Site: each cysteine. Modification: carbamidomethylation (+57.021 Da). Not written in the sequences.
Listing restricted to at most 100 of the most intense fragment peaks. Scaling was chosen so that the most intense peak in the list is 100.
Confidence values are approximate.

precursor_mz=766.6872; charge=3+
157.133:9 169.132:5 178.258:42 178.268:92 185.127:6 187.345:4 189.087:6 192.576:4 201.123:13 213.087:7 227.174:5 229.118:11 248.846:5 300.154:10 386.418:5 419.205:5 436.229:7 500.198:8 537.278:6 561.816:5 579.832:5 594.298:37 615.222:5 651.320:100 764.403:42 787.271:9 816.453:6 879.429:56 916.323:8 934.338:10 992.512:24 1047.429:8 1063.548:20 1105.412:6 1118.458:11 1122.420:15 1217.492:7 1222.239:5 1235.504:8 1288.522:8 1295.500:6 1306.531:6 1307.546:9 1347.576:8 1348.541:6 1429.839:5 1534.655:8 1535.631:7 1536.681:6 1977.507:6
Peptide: STPDGTEN(+0.98)GDFLALDLGGTNFR, 75%
Neutral mass: 2297.040 Da
Labelled peaks:
| m/z | ion |
|---|---|
| 436.229 | y3 |
| 537.278 | y4 |
| 594.298 | y5 |
| 651.320 | y6 |
| 764.403 | y7 |
| 879.429 | y8 |
| 992.512 | y9 |
| 1063.548 | y10 |
| 189.087 | b2 |
| 1122.420 | b11 |
| 1235.504 | b12 |
| 1306.531 | b13 |
| 1534.655 | b15 |
| 419.205 | y3-NH3 |
| 1217.492 | b12-H2O |
| 1288.522 | b13-H2O |
| 157.133 | internal-LA-CO |
| 185.127 | internal-LA |
| 201.123 | internal-LD-CO |
| 213.087 | internal-PD |
| 229.118 | internal-LD |
| 300.154 | internal-ALD |
| 500.198 | internal-PDGTE |
| 615.222 | internal-PDGTEN(+0.98) |

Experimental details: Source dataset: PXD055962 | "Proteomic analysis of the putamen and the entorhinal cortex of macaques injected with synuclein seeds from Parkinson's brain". Sample details: organism: Papio (baboon). Proteolysis: trypsin. The fragmentation method was HCD, and the measurements were made on Orbitrap Fusion Lumos.